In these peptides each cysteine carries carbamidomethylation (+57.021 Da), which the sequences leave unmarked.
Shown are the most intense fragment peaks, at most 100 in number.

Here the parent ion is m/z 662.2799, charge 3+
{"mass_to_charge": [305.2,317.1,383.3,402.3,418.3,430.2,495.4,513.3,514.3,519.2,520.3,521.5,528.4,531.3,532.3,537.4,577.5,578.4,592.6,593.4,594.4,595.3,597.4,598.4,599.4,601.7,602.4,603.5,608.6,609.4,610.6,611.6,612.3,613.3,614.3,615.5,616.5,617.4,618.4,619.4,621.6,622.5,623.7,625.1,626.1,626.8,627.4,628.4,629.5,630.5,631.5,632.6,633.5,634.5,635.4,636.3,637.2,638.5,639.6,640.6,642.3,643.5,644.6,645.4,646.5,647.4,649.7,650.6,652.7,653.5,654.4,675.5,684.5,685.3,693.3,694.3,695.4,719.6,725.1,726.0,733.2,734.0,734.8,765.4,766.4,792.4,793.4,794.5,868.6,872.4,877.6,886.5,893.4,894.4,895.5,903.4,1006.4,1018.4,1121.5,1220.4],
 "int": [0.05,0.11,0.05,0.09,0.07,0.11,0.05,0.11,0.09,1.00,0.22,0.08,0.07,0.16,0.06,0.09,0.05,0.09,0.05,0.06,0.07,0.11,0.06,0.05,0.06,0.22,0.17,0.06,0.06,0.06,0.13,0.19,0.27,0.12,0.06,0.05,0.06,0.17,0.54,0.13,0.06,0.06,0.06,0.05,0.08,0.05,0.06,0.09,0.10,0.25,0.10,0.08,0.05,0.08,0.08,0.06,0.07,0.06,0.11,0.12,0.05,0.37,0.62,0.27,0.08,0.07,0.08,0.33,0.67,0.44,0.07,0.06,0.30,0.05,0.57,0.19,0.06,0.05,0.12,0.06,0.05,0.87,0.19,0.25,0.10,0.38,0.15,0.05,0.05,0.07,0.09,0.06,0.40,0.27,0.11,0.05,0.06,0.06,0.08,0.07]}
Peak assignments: 519.2 [y4]; 618.4 [y5]; 765.4 [y6]; 634.5 [y11++]; 903.4 [b9]; 1220.4 [b12]; 610.6 [b12++]; 684.5 [b13++]; 734.0 [b14++]; 537.4 [b11-H2O++]; 725.1 [b14-H2O++]; 520.3 [y4 isotope]; 619.4 [y5 isotope]; 766.4 [y6 isotope]
Suggested sequence: NVAGM[Oxidation]DNANSTEFVPDCK (0.90)
Chemical formula: C80H125N23O32S2 | Calculated monoisotopic mass: 1983.8302 Da | Share of listed intensity explained: 27% | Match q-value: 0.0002 | Precursor neutral mass: 1983.818 Da

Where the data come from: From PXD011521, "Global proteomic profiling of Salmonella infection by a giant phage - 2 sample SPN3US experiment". Proteins were proteolysed with trypsin. For these measurements the instrument was LTQ Orbitrap Velos. Fragment m/z values are accurate only to about 0.5.